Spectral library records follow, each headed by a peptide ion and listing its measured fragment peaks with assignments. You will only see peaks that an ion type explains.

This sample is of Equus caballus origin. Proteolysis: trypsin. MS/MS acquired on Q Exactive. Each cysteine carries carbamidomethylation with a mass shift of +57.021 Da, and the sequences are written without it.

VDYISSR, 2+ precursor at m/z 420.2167
[136.076,100] (Imm-Y)|[158.092,19] (y1-NH3)|[175.119,37] (y1)|[187.108,29] (a2)|
[215.103,14] (b2)|[332.158,12] (y3-NH3)|[349.183,31] (y3)|[462.266,19] (y4)|
[625.331,36] (y5)|[740.359,21] (y6)
Estimated confidence: confident, 99%

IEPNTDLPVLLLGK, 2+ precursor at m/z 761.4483
[130.087,25] (y1-NH3)|[147.113,26] (y1)|[186.123,20] (y2-H2O)|[204.134,100] (y2)|
[215.139,65] (a2)|[243.134,27] (b2)|[310.212,27] (internal LPV)|[313.151,31] (internal PNT)|
[317.218,47] (y3)|[423.297,40] (internal LPVL)|[428.178,55] (internal PNTD)|[430.302,22] (y4)|
[536.380,30] (internal PVLLL)|[541.261,21] (internal PNTDL)|[543.386,21] (y5)|[739.507,97] (y7)|
[852.589,25] (y8)|[1182.709,20] (y11)
Estimated confidence: confident, 99%